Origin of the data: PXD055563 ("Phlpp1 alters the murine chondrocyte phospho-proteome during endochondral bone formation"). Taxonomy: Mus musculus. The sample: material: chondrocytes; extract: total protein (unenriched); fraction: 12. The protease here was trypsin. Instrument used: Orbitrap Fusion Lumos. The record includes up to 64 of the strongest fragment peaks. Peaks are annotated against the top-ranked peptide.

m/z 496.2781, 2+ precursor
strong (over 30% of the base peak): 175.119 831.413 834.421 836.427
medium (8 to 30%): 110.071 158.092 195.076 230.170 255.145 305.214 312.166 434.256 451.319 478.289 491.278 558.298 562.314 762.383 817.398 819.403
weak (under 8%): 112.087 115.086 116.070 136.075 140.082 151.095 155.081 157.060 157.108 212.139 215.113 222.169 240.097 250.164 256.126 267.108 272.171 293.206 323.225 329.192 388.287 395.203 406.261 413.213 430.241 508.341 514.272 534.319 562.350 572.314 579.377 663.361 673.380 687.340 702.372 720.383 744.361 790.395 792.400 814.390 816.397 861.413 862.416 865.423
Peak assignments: 112.087 = Imm-R-17, 157.108 = y1-18, 158.092 = y1-17, 175.119 = y1, 255.145 = y2-17, 256.126 = internal-TGP, 272.171 = y2, 305.214 = cleaved tag, 312.166 = y3-17, 329.192 = y3, 406.261 = a1, 413.213 = y4-17, 430.241 = y4, 434.256 = b1, 491.278 = b2, 534.319 = a3, 558.298 = y6, 562.314 = b3, 663.361 = b4, 702.372 = b5-18, 720.383 = b5
Proposed sequence: (+304.21)-EGATGPR 0.99
Modifications: a TMTpro tag on the N-terminus; Precursor mass error: -0.3 ppm; Intensity explained: 31%; From protein: Caskin-2 (Caskin2, Q8VHK1); Species: Mus musculus